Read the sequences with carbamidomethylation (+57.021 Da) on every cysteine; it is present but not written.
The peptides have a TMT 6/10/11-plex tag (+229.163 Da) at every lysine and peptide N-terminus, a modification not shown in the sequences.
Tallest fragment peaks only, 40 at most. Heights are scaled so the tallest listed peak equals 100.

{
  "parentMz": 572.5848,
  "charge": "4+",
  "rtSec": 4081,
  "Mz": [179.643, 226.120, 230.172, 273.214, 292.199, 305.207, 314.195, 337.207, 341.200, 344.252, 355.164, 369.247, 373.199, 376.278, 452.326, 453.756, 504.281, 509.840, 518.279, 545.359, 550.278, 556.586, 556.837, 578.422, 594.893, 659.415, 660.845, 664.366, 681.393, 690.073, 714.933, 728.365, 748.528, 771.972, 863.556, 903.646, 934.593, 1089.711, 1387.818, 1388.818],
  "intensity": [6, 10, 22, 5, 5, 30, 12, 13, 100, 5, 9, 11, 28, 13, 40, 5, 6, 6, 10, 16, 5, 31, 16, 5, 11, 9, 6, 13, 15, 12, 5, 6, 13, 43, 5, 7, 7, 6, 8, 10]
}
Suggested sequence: RPM[+15.9949]DPQEVADGLKK
ID confidence: 99%
Elemental formula: C91[13C]12H174N23[15N]3O29S
Calculated monoisotopic mass: 2286.2974 Da
Error: +5.5 ppm
Protein: Malate dehydrogenase (Oxaloacetate-decarboxylating) (NADP(+)) (Dhaf_3085, B8G047)
Protein positions: 398-411
Precursor neutral mass: 2286.310 Da
Residues the ladder does not order: R1-D4, P5-Q6, G11-K13
Annotated peaks:
230.17	whole tag
355.16	int. PQE
373.20	b4++
376.28	y1+
452.33	y4++
509.84	y5++
545.36	y6++
550.28	b7++
556.59	prec-CH4SO++++
556.84	prec-CH4SO++++ iso1
594.89	y7++
659.42	y8++
681.39	b4-CH4SO+
714.93	y9-NH3++
728.37	b4-NH3+
771.97	y10++
903.65	y4+
1089.71	y6+

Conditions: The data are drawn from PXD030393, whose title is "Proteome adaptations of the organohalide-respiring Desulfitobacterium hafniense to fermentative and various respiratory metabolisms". The sample under study is from Desulfitobacterium hafniense DCB-2. Recorded for this sample: strain: DCB-2; material: cells; extract: OFF-Gel peptide fraction; fraction: 07. Digestion: trypsin. Instrument and fragmentation method: Orbitrap Fusion Lumos, HCD.